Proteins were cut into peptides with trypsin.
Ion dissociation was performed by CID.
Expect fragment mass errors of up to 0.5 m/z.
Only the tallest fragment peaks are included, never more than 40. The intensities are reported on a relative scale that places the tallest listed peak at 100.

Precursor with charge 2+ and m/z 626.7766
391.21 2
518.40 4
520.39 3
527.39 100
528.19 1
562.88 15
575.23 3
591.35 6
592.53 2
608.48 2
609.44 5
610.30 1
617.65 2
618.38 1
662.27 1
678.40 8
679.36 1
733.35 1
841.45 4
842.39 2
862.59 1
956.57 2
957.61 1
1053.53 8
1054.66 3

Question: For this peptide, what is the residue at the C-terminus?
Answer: The residue is arginine (R).

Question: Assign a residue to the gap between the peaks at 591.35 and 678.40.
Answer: A residue mass of 87.03, that of serine (S), matches the observed gap of 87.05.

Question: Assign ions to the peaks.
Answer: y3+ +SER at 391.21 | y4+ +E at 520.39 | y5+ +A at 591.35 | y6+ +S at 678.40 | y7+ +Y at 841.45 | y9+ +PD at 1053.53 | y9++ at 527.39 | y10++ +A at 562.88 | b6+ at 575.23 | b8+ +SA at 733.35 | y9-H2O++ at 518.40 | y5+ M+1 at 592.53 | y6+ M+1 at 679.36 | y7+ M+1 at 842.39 | y9+ M+1 at 1054.66

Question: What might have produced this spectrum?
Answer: AGAPDYSAESER
Certainty: 0.99
Other contenders: none close

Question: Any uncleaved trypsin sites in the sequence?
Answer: Zero missed sites.

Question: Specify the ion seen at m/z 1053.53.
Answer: m/z 1053.53 is assigned as y9+, that is, the last 9 residues (PDYSAESER), charge 1+.